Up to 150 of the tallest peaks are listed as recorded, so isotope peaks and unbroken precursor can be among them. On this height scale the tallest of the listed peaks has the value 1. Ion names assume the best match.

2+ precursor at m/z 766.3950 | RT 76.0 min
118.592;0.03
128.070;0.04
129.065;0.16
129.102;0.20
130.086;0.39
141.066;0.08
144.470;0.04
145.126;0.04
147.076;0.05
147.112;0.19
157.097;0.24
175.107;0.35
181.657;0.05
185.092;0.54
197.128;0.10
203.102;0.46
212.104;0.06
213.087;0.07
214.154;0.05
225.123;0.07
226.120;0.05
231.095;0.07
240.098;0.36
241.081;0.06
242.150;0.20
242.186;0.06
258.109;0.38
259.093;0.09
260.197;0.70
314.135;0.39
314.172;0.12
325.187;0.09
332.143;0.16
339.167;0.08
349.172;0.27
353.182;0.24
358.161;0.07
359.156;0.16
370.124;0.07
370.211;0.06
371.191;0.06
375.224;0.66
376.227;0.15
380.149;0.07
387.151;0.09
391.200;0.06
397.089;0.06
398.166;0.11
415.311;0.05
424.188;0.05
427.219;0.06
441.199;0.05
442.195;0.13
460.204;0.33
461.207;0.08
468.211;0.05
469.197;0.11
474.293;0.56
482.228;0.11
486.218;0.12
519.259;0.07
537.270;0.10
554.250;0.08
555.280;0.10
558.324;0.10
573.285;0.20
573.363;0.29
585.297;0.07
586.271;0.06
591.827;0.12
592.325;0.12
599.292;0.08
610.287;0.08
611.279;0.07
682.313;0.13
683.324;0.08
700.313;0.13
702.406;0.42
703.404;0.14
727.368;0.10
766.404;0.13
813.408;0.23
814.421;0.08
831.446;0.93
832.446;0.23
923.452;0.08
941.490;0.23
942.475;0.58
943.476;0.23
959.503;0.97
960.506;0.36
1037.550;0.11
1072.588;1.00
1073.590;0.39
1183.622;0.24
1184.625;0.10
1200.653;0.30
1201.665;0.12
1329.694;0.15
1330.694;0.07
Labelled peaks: y(1)-H2O+ at 129.102 | y(1)-NH3+ at 130.086 | y(1)+ at 147.112 | a(2)+ at 175.107 | b(2)-H2O+ at 185.092 | b(2)+ at 203.102 | internal TE-H2O at 213.087 | internal QL-CO at 214.154 | internal TE at 231.095 | internal EQ-H2O at 240.098 | internal EE-H2O at 241.081 | internal QL at 242.150 | y(2)-H2O+ at 242.186 | internal EQ at 258.109 | internal EE at 259.093 | y(2)+ at 260.197 | b(3)-H2O+ at 314.135 | internal VVD at 314.172 | b(3)+ at 332.143 | internal EQL-H2O at 353.182 | internal EEV at 358.161 | internal TEQ at 359.156 | internal QLQ at 370.211 | internal EQL at 371.191 | y(3)+ at 375.224 | y(3)+ iso1 at 376.227 | internal QEE at 387.151 | b(4)-H2O+ at 442.195 | b(4)+ at 460.204 | b(4)+ iso1 at 461.207 | y(4)+ at 474.293 | internal QEEV at 486.218 | b(5)-H2O+ at 555.280 | b(5)+ at 573.285 | y(5)+ at 573.363 | y(10)-H2O++ at 591.827 | y(10)-H2O++ iso1 at 592.325 | y(6)+ at 702.406 | y(6)+ iso1 at 703.404 | y(7)+ at 831.446 | y(7)+ iso1 at 832.446 | y(8)-H2O+ at 941.490 | y(8)-NH3+ at 942.475 | y(8)-NH3+ iso1 at 943.476 | y(8)+ at 959.503 | y(8)+ iso1 at 960.506 | y(9)+ at 1072.588 | y(9)+ iso1 at 1073.590 | y(10)-NH3+ at 1183.622 | y(10)-NH3+ iso1 at 1184.625 | y(10)+ at 1200.653 | y(10)+ iso1 at 1201.665 | y(11)+ at 1329.694 | y(11)+ iso1 at 1330.694
Proposed peptides: {"TTEQLQEEVVDLK": 0.99}
Matched intensity: 78%
Bond coverage: 11 of 12
Measured neutral mass: 1530.775 Da

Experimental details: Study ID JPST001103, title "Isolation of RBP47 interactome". Sample species: Arabidopsis thaliana. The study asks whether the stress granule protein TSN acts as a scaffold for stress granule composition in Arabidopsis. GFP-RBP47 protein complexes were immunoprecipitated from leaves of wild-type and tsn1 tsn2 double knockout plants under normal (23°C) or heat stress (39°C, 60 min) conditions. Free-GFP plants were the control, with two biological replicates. Conditions of this sample: material: leaf; extract: anti-GFP immunoprecipitate, on-bead tryptic digest. Proteins were subjected to digestion with trypsin. Tandem mass spectra were obtained on LTQ Orbitrap.